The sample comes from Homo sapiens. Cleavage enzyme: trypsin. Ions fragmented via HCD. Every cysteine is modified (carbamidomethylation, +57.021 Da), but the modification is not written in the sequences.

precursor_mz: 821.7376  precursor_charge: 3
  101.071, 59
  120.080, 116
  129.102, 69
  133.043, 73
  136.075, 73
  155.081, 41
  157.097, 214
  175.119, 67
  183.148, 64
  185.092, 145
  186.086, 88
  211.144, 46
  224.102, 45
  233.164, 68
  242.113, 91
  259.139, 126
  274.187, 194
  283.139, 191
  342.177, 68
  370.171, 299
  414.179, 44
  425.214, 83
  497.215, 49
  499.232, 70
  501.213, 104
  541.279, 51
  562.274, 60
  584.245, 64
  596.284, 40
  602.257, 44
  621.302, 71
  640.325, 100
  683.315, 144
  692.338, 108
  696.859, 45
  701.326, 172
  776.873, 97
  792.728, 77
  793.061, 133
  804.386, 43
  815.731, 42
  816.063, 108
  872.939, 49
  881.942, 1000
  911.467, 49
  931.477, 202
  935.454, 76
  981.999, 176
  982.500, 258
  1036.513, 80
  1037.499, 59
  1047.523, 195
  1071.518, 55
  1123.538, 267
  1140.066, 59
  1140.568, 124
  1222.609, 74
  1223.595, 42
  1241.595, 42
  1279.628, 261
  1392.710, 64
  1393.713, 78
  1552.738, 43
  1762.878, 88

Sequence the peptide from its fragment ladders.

Precursor (3+) at m/z 821.7376: neutral mass 2462.191 Da.

y ions: C-terminus first, starting mass water plus a proton (19.018):
y1 175.119: +156.101 = R
y2 274.187: +99.068 = V
y? 621.302: +347.115 = unidentified residues
y? 692.338: +71.036 = A
y? 935.454: +243.116 = a gap that may be D + K, or G + W, or R + S (this step gives no order)
y? 1036.513: +101.059 = T
y? 1123.538: +87.025 = S
y? 1222.609: +99.071 = V
y? 1279.628: +57.019 = G
y? 1392.710: +113.082 = L/I
y? 1552.738: +160.028 = C(+57.02)
y? 1762.878: +210.140 = a gap that may be L/I + P (this step gives no order)
End of the y ladder to MH+: 700.32 = unidentified residues

b ladder (N-terminus first), start = proton (1.007):
b2 185.092: +184.085 = a gap that may be P + S (this step gives no order)
b3 242.113: +57.021 = G
b4 370.171: +128.058 = Q
b5 501.213: +131.042 = M
b6 602.257: +101.044 = T
b7 701.326: +99.069 = V
b9 911.467: +210.141 = a gap that may be L/I + P (this step gives no order)
b? 1241.595: +330.128 = unidentified residues

Putting the steps together: [gap 184.085]GQMTV[gap 210.141]CLGVST[gap 243.116]A[gap 347.115]VR. This is not a full sequence. Any L could be I.

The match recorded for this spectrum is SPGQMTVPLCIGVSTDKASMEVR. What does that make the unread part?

- SP: calculated 184.085, observed 184.085
- PL: calculated 210.137, observed 210.141
- DK: calculated 243.122, observed 243.116
- SME: calculated 347.115, observed 347.115
Total: 2462.197 Da calculated, 2462.191 Da from the precursor.

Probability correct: 0.99
Fragment ions: {"Imm-Q": 101.07, "Imm-C(cam)": 133.04, "internal PG": 155.08, "a2": 157.10, "y1": 175.12, "internal PL-CO": 183.15, "b2": 185.09, "internal GQ": 186.09, "internal PL": 211.14, "b3-H2O": 224.10, "b3": 242.11, "y2": 274.19, "internal PGQ": 283.14, "a4": 342.18, "b4": 370.17, "internal PGQM": 414.18, "b5": 501.21, "internal PLCIG": 541.28, "y10 2+": 562.27, "b6-H2O": 584.25, "b6": 602.26, "y5": 621.30, "b7-H2O": 683.32, "y6": 692.34, "y13 2+": 696.86, "b7": 701.33, "y14 2+": 776.87, "y22 3+": 792.73, "y22 3+ 13C": 793.06, "p-H2O 3+": 815.73, "p-NH3 3+": 816.06, "y16-H2O 2+": 872.94, "y16 2+": 881.94, "b9": 911.47, "y17 2+": 931.48, "y8": 935.45, "y18 2+": 982.00, "y18 2+ 13C": 982.50, "y9": 1036.51, "y19 2+": 1047.52, "y10": 1123.54, "y21 2+": 1140.07, "y21 2+ 13C": 1140.57, "y11": 1222.61, "b12-H2O": 1223.60, "b12": 1241.60, "y12": 1279.63, "y13": 1392.71, "y13 13C": 1393.71, "y14": 1552.74, "y16": 1762.88}